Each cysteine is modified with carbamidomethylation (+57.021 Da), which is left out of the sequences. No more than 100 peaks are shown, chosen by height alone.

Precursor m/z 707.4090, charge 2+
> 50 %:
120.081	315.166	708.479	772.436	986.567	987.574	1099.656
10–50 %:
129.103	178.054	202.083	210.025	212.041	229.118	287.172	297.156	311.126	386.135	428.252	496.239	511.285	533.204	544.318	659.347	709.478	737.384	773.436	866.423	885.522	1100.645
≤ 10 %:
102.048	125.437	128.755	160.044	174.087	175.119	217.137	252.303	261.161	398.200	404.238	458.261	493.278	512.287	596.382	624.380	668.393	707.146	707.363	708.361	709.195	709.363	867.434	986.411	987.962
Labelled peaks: 175.12 y1 | 544.32 y4 | 659.35 y5 | 772.44 y6 | 885.52 y7 | 986.57 y8 | 1099.66 y9 | 202.08 b2 | 315.17 b3 | 428.25 b4 | 297.16 b3-H2O | 511.29 b5-H2O | 624.38 b6-H2O | 174.09 a2 | 287.17 a3 | 229.12 internal-LD | 512.29 b5-H2O 13C | 773.44 y6 13C | 987.57 y8 13C
Top hit: NSLLTILDQLQR
Probability: 0.99
Lower-ranked matches: none in contention
Modifications: none
Elemental formula: C61H108N18O20
Mass error: +3.3 ppm
Intensity explained: 55%
Bonds covered: 8 of 11
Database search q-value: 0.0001
Protein match: Cytoplasmic dynein 2 heavy chain 1 (DYNC2H1, Q8NCM8)
Residues: 1399-1410
Taxon: Homo sapiens
Observed mass: 1412.803 Da

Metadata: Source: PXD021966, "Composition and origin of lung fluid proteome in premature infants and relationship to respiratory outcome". Sampled organism(s): Homo sapiens. Global proteomics of tracheal aspirate and plasma from intubated extremely premature infants with lung injury, to find the composition and origin of lung fluid proteins and candidate biomarkers of later respiratory outcome. This deposit contains tracheal aspirate and plasma runs from different infants. Experimental condition: material: tracheal aspirate; clinical group: intubated premature infant with lung injury. The digest was prepared with trypsin. How were the spectra acquired? On Q Exactive, using HCD.